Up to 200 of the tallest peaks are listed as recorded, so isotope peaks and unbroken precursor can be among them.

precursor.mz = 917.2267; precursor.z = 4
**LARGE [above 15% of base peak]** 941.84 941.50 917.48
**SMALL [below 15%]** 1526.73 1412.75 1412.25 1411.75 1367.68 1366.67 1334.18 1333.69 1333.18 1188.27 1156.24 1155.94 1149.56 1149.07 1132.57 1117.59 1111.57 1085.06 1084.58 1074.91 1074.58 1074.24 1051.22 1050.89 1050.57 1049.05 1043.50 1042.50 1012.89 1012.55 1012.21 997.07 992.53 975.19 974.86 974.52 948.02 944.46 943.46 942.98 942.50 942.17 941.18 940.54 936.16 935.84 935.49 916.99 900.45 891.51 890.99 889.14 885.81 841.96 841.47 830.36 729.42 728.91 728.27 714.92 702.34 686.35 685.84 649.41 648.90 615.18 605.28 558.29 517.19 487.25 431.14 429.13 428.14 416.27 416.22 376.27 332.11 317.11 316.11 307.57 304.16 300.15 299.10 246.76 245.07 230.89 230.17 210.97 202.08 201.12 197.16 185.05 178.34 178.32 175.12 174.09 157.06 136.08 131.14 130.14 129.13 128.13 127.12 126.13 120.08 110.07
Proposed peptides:
  NSDEADLVPAK[TMT6plex]EANVK[TMT6plex]C[Carbamidomethyl]PQVVISFYEER (99%)
PTMs: a TMT 6/10/11-plex tag on K11, a TMT 6/10/11-plex tag on K16 and carbamidomethylation on C17
Molecular formula: C155[13C]8H259N39[15N]2O52S
Explained intensity: 54%
Cleavages seen: 17 of 27
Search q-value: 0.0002
Protein match: Chromobox protein homolog 1 (CBX1, P83916)
Protein's organism: Homo sapiens
Observed mass: 3664.878 Da
Assignments:
941.84 y20+++ M+1
941.50 y20+++
942.17 y20+++ M+2
974.86 y21+++ M+1
1412.25 y20++ M+1
1050.89 y23+++ M+1
230.17 tag ion
129.13 reporter
130.14 reporter
128.13 reporter
131.14 reporter
175.12 y1
126.13 reporter
1012.55 y22+++ M+1
202.08 b2
127.12 reporter
830.36 y6
974.52 y21+++
1366.67 y11
1012.21 y22+++
975.19 y21+++ M+2
1074.58 y24+++ M+1
943.46 y7
304.16 y2
1042.50 y8
1050.57 y23+++
1074.91 y24+++ M+2
1411.75 y20++
1412.75 y20++ M+2
1074.24 y24+++
185.05 b2-NH3
942.50 y20+++ M+3
317.11 b3
431.14 internal DEAD
316.11 internal DEA
245.07 internal DE
174.09 a2
1149.56 y17++ M+1
1367.68 y11 M+1
1084.58 y16++
201.12 internal IS
1043.50 y8 M+1
1049.05 y15++
1149.07 y17++
429.13 b4-NH3
1051.22 y23+++ M+2
332.11 internal SDE
1526.73 y12
517.19 b5
1012.89 y22+++ M+2
428.14 b4-H2O
615.18 b6-NH3
299.10 b3-H2O
728.27 b7-NH3
300.15 internal ADL
120.08 imm F
136.08 imm Y

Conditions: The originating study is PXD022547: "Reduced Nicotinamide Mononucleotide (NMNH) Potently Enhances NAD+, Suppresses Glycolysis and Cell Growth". The sample material stems from Homo sapiens. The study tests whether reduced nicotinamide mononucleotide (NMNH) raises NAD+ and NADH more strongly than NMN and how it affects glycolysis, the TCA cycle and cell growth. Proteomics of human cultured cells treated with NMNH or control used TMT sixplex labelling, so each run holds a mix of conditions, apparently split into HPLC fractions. Sample details: material: cultured cells. The proteins had been digested by trypsin. For these measurements the instrument was Orbitrap Fusion Lumos and fragmentation was done by HCD.